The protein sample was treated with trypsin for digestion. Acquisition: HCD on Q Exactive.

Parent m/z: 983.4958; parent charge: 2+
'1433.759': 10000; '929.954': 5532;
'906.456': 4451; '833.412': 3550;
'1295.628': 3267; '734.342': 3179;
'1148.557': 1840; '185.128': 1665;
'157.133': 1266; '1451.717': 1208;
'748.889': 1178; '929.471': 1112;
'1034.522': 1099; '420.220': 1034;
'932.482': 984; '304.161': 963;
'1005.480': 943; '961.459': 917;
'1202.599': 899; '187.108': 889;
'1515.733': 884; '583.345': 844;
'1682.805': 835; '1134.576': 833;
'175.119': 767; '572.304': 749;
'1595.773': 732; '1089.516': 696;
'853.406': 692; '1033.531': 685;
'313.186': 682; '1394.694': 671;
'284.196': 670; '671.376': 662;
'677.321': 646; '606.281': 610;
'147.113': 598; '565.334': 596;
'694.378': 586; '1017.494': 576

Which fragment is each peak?
147.113 [y1], 694.378 [y6], 906.456 [y8], 1034.522 [y9], 1148.557 [y10], 1295.628 [y11], 1394.694 [y12], 1451.717 [y13], 1595.773 [y15], 1682.805 [y16], 185.128 [b2], 284.196 [b3], 572.304 [b7], 671.376 [b8], 932.482 [b10], 1017.494 [y9-NH3], 157.133 [a2]

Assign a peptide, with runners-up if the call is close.
AIVSGSGVFNQPDYAEAIK
Probability: 99%
Alternatives: n/a

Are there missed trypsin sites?
No.